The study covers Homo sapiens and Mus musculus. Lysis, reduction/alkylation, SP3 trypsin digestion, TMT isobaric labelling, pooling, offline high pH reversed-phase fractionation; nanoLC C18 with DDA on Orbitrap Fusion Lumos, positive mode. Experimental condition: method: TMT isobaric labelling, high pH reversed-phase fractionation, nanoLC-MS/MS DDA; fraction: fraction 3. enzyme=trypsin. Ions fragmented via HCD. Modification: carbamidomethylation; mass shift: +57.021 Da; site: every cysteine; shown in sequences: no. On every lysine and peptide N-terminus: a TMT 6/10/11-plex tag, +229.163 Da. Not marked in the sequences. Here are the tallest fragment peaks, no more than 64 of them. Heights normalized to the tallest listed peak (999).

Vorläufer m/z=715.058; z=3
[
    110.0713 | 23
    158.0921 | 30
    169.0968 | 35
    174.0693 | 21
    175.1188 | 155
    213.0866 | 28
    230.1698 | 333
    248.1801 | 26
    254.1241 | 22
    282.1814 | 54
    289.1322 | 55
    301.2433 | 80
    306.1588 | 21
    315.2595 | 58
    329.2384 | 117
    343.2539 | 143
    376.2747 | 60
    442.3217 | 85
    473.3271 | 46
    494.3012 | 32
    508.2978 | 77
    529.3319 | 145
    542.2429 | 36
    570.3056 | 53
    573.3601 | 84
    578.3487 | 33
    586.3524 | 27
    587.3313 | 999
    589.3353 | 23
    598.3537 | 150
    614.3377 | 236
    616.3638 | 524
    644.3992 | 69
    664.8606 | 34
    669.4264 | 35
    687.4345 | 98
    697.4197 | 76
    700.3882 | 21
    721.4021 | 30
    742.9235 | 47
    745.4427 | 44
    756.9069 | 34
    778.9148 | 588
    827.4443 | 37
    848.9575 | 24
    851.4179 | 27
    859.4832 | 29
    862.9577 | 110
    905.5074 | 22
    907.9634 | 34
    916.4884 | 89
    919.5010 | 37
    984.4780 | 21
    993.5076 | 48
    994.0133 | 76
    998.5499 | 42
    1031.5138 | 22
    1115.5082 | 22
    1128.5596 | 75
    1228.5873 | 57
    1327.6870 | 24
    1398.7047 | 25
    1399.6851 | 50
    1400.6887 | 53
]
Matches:
  VLMATNRPDTLDPALMR - 99%
PTMs: only the fixed ones; Formula: C89[13C]4H160N25[15N]O27S2; Intensity explained: 65%; Bonds covered: 16 of 16
Explained peaks:
[
    110.0713 | 23 <unassigned>
    158.0921 | 30 <y_1-NH3>
    169.0968 | 35 <int(PA)>
    174.0693 | 21 <unassigned>
    175.1188 | 155 <y_1>
    213.0866 | 28 <int(PD)>
    230.1698 | 333 <whole tag>
    248.1801 | 26 <unassigned>
    254.1241 | 22 <unassigned>
    282.1814 | 54 <int(PAL)>
    289.1322 | 55 <y_2-NH3>
    301.2433 | 80 <a_1>
    306.1588 | 21 <y_2>
    315.2595 | 58 <unassigned>
    329.2384 | 117 <b_1>
    343.2539 | 143 <unassigned>
    376.2747 | 60 <unassigned>
    442.3217 | 85 <b_2>
    473.3271 | 46 <unassigned>
    494.3012 | 32 <unassigned>
    508.2978 | 77 <b_7(2+)>
    529.3319 | 145 <unassigned>
    542.2429 | 36 <int(PDTLD)>
    570.3056 | 53 <y_5-NH3>
    573.3601 | 84 <b_3>
    578.3487 | 33 <unassigned>
    586.3524 | 27 <unassigned>
    587.3313 | 999 <y_5>
    589.3353 | 23 <unassigned>
    598.3537 | 150 <unassigned>
    614.3377 | 236 <b_9(2+)>
    616.3638 | 524 <unassigned>
    644.3992 | 69 <b_4>
    664.8606 | 34 <b_10(2+)>
    669.4264 | 35 <unassigned>
    687.4345 | 98 <unassigned>
    697.4197 | 76 <unassigned>
    700.3882 | 21 <unassigned>
    721.4021 | 30 <b_11(2+)>
    742.9235 | 47 <unassigned>
    745.4427 | 44 <b_5>
    756.9069 | 34 <unassigned>
    778.9148 | 588 <b_12(2+)>
    827.4443 | 37 <b_13(2+)>
    848.9575 | 24 <unassigned>
    851.4179 | 27 <y_15(2+)>
    859.4832 | 29 <b_6>
    862.9577 | 110 <b_14(2+)>
    905.5074 | 22 <unassigned>
    907.9634 | 34 <y_16(2+)>
    916.4884 | 89 <y_8>
    919.5010 | 37 <b_15(2+)>
    984.4780 | 21 <unassigned>
    993.5076 | 48 <unassigned>
    994.0133 | 76 <unassigned>
    998.5499 | 42 <b_7-NH3>
    1031.5138 | 22 <y_9>
    1115.5082 | 22 <unassigned>
    1128.5596 | 75 <y_10>
    1228.5873 | 57 <unassigned>
    1327.6870 | 24 <unassigned>
    1398.7047 | 25 <y_12>
    1399.6851 | 50 <unassigned>
    1400.6887 | 53 <unassigned>
]